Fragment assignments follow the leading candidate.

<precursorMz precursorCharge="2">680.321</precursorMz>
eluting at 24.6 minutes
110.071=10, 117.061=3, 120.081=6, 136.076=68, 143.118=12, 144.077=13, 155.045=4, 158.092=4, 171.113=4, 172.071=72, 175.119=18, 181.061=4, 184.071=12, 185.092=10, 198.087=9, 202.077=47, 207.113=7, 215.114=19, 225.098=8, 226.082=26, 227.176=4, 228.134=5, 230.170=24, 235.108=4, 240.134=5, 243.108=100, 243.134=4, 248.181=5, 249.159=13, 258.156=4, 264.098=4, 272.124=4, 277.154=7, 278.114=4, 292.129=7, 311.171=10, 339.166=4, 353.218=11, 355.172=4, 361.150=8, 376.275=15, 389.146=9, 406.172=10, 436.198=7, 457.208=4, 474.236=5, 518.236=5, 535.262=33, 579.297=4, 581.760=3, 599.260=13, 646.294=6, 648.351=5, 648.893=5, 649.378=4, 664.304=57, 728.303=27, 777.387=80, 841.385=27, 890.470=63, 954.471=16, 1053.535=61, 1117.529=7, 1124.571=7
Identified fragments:
| m/z | ion |
|---|---|
| 175.119 | y(1)+ +R |
| 436.198 | y(3)+ +NM[Oxidation] |
| 599.260 | y(4)+ +Y |
| 728.303 | y(5)+ +E |
| 841.385 | y(6)+ +L |
| 954.471 | y(7)+ +L |
| 1117.529 | y(8)+ +Y |
| 172.071 | b(2)+ +NG |
| 243.108 | b(3)+ +A |
| 406.172 | b(4)+ +Y |
| 158.092 | y(1)-NH3+ |
| 258.156 | y(2)-CH4SO+ |
| 535.262 | y(4)-CH4SO+ |
| 664.304 | y(5)-CH4SO+ |
| 777.387 | y(6)-CH4SO+ |
| 890.470 | y(7)-CH4SO+ |
| 1053.535 | y(8)-CH4SO+ |
| 1124.571 | y(9)-CH4SO+ |
| 155.045 | b(2)-NH3+ |
| 225.098 | b(3)-H2O+ |
| 226.082 | b(3)-NH3+ |
| 389.146 | b(4)-NH3+ |
| 144.077 | a(2)+ |
| 215.114 | a(3)+ |
| 207.113 | internal-AY-CO |
| 227.176 | internal-LL |
| 235.108 | internal-AY |
| 243.134 | internal-LE |
| 249.159 | internal-YL-CO |
| 277.154 | internal-YL |
| 278.114 | internal-YN |
| 292.129 | internal-GAY |
| 136.076 | imm Y |
Ranked matches:
1. NGAYLLEYNM[Oxidation]R [confident]
Modifications: oxidation on M10
Protein: Phosphoribosylamine--glycine ligase (purD, A0A4U8VSZ9)
Precursor neutral mass: 1358.627 Da
Residues the ladder does not order: N1-G2, N9-M10

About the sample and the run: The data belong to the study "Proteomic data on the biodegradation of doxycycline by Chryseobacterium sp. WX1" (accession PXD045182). Sample organism: Chryseobacterium sp. P567. The sample: strain: WX1; material: cells; time: 24 h; medium: doxycycline degradation medium. Digestion: trypsin. The instrument was Orbitrap Exploris 480, and the fragmentation method was HCD.